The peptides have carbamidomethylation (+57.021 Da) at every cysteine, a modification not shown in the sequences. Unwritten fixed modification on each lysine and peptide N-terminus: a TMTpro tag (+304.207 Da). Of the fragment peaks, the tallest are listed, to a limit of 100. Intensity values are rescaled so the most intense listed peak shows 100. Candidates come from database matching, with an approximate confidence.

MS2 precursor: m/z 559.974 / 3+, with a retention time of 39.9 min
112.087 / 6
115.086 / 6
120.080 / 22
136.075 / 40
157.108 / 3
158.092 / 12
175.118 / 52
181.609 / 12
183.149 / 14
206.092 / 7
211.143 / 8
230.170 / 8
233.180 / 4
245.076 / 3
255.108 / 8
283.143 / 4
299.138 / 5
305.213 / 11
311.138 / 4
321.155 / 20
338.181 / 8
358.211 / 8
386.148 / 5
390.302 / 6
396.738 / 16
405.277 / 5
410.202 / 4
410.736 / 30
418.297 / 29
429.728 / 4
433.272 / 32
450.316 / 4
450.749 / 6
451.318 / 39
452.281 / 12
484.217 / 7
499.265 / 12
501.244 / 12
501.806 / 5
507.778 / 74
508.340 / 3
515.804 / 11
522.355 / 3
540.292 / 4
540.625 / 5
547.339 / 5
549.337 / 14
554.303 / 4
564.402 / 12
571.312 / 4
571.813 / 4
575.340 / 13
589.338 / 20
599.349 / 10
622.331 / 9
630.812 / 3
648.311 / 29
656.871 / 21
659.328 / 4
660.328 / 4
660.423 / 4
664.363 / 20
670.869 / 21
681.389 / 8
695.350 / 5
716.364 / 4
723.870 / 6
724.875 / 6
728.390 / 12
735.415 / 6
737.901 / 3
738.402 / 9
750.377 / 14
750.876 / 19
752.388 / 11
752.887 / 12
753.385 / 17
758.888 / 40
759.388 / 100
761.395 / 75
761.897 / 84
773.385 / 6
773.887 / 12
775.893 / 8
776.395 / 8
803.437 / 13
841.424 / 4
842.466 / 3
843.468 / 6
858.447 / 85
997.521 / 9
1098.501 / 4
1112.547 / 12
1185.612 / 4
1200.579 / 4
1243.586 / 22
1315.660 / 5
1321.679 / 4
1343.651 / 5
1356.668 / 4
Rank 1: LMDRPIFYYR
Conf.: 99%
Close rivals: none
Modified residues: only the fixed ones
Elemental formula: C73[13C]7H121N17[15N]2O18S
Intensity explained: 51%
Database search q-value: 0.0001
Protein: N-acetylgalactosamine-6-sulfatase (GALNS, P34059)
Location: 377-386
Species: Homo sapiens
Neutral mass: 1676.900 Da
Residues the ladder does not order: none
Annotation:
m/z 112.087: immonium R-17
m/z 120.080: immonium F
m/z 136.075: immonium Y
m/z 157.108: y1-18
m/z 158.092: y1-17
m/z 175.118: y1
m/z 183.149: internal PI-28
m/z 211.143: internal PI
m/z 283.143: internal FY-28
m/z 305.213: intact tag
m/z 311.138: internal FY
m/z 321.155: y2-17
m/z 338.181: y2
m/z 358.211: internal PIF
m/z 390.302: a1
m/z 410.736: b4^2
m/z 418.297: b1
m/z 429.728: y6^2
m/z 450.749: b5-17^2
m/z 484.217: y3-17
m/z 499.265: y7-17^2
m/z 501.244: y3
m/z 507.778: y7^2
m/z 515.804: b6^2
m/z 549.337: b2
m/z 554.303: p-17^3
m/z 589.338: b7^2
m/z 630.812: y9^2
m/z 648.311: y4
m/z 664.363: b3
m/z 670.869: b8^2
m/z 761.395: y5
m/z 803.437: b4-17
m/z 841.424: y6-17
m/z 858.447: y6
m/z 997.521: y7-17
m/z 1112.547: y8-17
m/z 1243.586: y9-17

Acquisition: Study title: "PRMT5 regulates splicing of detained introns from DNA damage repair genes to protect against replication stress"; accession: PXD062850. This one is from Homo sapiens. Recorded for this sample: material: Merkel cell carcinoma cells. The digest was prepared with trypsin. The measurements used Orbitrap Eclipse as the mass spectrometer and HCD for fragmentation.